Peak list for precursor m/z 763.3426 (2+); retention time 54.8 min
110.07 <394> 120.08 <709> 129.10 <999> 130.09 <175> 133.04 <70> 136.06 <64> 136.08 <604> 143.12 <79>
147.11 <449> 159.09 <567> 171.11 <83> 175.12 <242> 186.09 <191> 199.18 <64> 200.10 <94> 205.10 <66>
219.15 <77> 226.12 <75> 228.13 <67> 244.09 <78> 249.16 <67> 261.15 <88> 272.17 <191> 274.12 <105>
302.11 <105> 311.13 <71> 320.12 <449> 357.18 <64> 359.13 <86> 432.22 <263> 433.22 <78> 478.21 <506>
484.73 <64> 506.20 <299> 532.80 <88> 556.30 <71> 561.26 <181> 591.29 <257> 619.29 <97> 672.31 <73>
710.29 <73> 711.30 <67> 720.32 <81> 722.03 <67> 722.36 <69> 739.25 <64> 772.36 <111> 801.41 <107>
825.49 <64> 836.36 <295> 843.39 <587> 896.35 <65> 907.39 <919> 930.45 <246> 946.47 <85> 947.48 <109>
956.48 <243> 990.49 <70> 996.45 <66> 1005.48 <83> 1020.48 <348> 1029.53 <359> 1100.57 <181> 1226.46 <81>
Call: FGDWIAM[Oxidation]QEGNNK (0.99)
Elemental formula: C66H96N18O22S
Theoretical neutral mass: 1524.6667 Da
Explained intensity: 61%
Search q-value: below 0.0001
Protein: Ubiquitin carboxyl-terminal hydrolase (100122689, A0A7M7TC85)
Protein positions: 295-307
Taxon: Nasonia vitripennis
Order not shown by the fragments: F1-G2, M7-Q8, G10-N11
Ion assignments: 129.10 y1-H2O, 907.39 y8, 120.08 imm(F), 843.39 y8-CH4SO, 159.09 imm(W), 478.21 a4, 147.11 y1, 320.12 b3, 1020.48 y9, 506.20 b4, 836.36 y7, 432.22 y4, 591.29 a5, 956.48 y9-CH4SO, 561.26 y5, 130.09 y1-NH3, 772.36 y7-CH4SO, 302.11 b3-H2O, 619.29 b5, 261.15 y2, 359.13 internal-GDW, 205.10 b2

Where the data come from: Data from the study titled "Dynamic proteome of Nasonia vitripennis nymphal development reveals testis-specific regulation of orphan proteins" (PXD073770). The sample under study is from Nasonia vitripennis. enzyme=trypsin. Spectra from Q Exactive HF.